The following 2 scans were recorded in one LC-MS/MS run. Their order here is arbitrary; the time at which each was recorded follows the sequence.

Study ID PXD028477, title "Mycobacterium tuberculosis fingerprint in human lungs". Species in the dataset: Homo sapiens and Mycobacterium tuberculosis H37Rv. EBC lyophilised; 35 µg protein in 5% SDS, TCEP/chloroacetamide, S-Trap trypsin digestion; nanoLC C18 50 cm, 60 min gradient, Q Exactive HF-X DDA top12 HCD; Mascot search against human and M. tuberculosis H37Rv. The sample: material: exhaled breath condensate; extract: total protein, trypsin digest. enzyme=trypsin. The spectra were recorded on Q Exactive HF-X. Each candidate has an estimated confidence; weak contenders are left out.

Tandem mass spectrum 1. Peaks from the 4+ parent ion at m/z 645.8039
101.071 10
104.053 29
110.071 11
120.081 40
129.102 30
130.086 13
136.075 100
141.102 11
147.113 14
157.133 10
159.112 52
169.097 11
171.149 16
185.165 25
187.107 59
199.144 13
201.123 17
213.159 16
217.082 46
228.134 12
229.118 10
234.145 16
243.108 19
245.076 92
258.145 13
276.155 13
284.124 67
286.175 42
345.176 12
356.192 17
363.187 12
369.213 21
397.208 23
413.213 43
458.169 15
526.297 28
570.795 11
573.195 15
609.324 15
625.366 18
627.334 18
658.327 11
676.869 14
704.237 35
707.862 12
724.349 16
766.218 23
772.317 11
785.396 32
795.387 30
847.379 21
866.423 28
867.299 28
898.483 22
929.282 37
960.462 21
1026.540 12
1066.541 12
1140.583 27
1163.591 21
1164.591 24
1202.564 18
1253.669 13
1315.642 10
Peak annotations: {"101.071": "Q immonium", "104.053": "M immonium", "110.071": "H immonium", "129.102": "y1-H2O", "130.086": "y1-NH3", "136.075": "Y immonium", "147.113": "y1", "258.145": "y2-H2O", "276.155": "y2", "286.175": "SVV internal", "356.192": "LNQ internal", "413.213": "y3", "458.169": "PC(cam)AE internal", "526.297": "y4", "573.195": "PC(cam)AED internal", "625.366": "y5", "658.327": "y10^2+", "704.237": "b6", "707.862": "y11^2+", "847.379": "y6", "867.299": "b7", "960.462": "y7", "1202.564": "y9", "1315.642": "y10"}
Peptide matches:
* MPC(cam)AEDYLSVVLNQLC(cys)VLHEK [probable, 90%]
Eluted at 67.8 min

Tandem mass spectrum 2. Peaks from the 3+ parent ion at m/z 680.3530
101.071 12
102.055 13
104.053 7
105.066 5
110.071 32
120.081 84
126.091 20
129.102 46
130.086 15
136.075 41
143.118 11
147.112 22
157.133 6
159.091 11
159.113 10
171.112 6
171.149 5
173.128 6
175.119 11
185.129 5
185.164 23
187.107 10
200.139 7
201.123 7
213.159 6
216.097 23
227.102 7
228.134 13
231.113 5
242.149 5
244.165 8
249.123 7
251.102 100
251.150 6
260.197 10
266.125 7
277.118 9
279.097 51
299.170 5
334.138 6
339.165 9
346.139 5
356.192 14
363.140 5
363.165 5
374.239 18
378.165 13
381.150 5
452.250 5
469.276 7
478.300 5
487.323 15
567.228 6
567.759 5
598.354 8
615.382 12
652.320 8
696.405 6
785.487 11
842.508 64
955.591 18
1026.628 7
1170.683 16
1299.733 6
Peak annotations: {"101.071": "Q immonium", "102.055": "E immonium", "120.081": "F immonium", "126.091": "K(ac)-NH3 immonium", "129.102": "y1-H2O", "130.086": "y1-NH3", "136.075": "Y immonium", "143.118": "K(ac) immonium", "147.112": "y1", "157.133": "AL-CO internal", "159.113": "VS-CO internal", "171.112": "LG internal", "185.129": "AL internal", "187.107": "VS internal", "200.139": "GK(ac)-CO internal", "216.097": "SQ internal", "228.134": "GK(ac) internal", "242.149": "QL internal", "244.165": "y4^2+", "249.123": "FE-CO internal", "251.102": "a2", "260.197": "y2", "277.118": "FE internal", "279.097": "b2", "299.170": "K(ac)Q internal", "334.138": "FEG internal", "356.192": "GK(ac)Q internal", "363.165": "SQF internal", "374.239": "y3", "378.165": "b3", "469.276": "LGK(ac)Q internal", "478.300": "y8^2+", "487.323": "y4", "598.354": "y5-NH3", "615.382": "y5", "785.487": "y6", "842.508": "y7", "955.591": "y8", "1026.628": "y9", "1170.683": "y11", "1299.733": "y12"}
Peptide matches:
* DYVSQFEGSALGK(ac)QLNLK [probable, 90%]
Eluted at 64.1 min